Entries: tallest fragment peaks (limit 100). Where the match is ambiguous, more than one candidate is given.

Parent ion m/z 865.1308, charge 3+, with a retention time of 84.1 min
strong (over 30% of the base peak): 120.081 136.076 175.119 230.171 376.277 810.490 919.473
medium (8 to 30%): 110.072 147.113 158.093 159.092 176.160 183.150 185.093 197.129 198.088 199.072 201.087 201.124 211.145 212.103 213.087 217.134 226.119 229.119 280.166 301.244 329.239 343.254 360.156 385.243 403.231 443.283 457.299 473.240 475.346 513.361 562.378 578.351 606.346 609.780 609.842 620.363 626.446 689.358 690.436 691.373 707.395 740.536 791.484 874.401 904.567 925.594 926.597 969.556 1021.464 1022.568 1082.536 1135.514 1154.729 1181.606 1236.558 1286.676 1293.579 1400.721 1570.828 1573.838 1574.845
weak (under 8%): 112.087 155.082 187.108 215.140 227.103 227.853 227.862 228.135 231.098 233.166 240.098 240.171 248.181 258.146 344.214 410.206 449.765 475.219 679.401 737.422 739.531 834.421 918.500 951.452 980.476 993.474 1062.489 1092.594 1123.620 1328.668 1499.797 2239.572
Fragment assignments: 230.171 = cleaved tag, 120.081 = immonium F, 376.277 = y(1)+, 874.401 = b(5)+, 1021.464 = b(6)+, 475.346 = y(2)+, 791.484 = y(5)+, 562.378 = y(3)+, 1135.514 = b(7)+, 1293.579 = b(9)+, 904.567 = y(6)+, 1236.558 = b(8)+, 690.436 = y(4)+, 993.474 = a(6)+
Leading candidate: (+229.16)-QEEEEFNTGPLSVLTQSVK(+229.16)
P(correct): 0.99
Close rivals: none
Modifications: a TMT 6/10/11-plex tag on the N-terminus and a TMT 6/10/11-plex tag on K19
Share of listed intensity explained: 25%
Bonds covered: 11 of 18
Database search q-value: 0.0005
Species: Drosophila melanogaster

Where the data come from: Biological source: Drosophila melanogaster. Sample conditions: extract: iPOND streptavidin pull-down of EdU-labelled nascent chromatin; multiplexed conditions: EdU pulse and thymidine chase replicates. The digest was prepared with trypsin. Fragmentation used: HCD.